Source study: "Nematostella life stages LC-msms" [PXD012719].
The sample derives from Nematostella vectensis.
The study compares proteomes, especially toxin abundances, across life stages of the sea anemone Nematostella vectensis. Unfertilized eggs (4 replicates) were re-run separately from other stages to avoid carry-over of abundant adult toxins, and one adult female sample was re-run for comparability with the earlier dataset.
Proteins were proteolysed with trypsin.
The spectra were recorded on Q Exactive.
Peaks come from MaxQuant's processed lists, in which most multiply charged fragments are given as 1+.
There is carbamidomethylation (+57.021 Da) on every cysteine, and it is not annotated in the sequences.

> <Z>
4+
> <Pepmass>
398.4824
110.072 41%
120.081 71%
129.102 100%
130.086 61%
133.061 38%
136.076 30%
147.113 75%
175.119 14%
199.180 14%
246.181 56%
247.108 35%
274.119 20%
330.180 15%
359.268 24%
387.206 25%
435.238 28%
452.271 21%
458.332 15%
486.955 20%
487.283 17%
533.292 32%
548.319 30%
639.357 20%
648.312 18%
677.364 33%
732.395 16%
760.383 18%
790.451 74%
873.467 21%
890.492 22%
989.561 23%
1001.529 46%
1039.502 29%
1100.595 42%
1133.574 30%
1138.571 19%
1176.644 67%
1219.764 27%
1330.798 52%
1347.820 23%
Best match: DQQNRLHLQVIVK
Est. probability: 99%
Not ruled out: none found
Precursor mass error: +0.2 ppm; Intensity explained: 37%; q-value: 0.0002; Precursor neutral mass: 1589.900 Da
Peak labels: imm. H at 110.072, y1-H2O at 129.102, y1-NH3 at 130.086, y1 at 147.113, y2 at 246.181, y3 at 359.268, y4 at 458.332, b9 at 1133.574, y10 at 1219.764, y11-NH3 at 1330.798, y11 at 1347.820